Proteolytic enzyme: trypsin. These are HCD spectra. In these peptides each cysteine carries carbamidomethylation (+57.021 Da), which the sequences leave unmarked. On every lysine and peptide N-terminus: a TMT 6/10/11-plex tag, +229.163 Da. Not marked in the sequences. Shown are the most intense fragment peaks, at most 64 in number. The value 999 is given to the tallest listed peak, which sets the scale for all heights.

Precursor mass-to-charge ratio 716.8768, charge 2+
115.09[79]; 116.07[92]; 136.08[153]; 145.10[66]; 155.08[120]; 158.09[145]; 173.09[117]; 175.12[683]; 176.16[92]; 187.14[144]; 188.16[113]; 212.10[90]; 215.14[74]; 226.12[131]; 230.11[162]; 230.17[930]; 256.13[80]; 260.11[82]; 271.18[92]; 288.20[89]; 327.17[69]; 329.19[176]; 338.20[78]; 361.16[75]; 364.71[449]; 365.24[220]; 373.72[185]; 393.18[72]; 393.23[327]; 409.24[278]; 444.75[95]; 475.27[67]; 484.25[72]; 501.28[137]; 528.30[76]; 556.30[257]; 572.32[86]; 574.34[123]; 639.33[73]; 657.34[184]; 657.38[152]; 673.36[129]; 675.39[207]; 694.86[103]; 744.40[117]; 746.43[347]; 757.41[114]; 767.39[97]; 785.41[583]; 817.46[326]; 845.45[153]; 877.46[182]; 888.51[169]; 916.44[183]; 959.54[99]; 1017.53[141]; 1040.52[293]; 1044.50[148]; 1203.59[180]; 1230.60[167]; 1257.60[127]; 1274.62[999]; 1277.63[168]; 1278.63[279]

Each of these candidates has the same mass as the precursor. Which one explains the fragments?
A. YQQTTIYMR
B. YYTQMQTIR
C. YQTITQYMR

Answer: B

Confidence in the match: 99%
Annotated peaks: 230.17 whole tag, 175.12 y1+, 785.41 b4+, 393.23 b1+, 1040.52 y8+, 556.30 b2+, 365.24 a1+, 657.34 b3+, 877.46 y7+, 136.08 immonium Y, 1044.50 b6+, 158.09 y1-NH3+, 757.41 a4+, 767.39 b4-H2O+, 271.18 y2-NH3+, 288.20 y2+, 528.30 a2+, 361.16 internal-TQM, 639.33 b3-H2O+, 393.18 internal-YTQ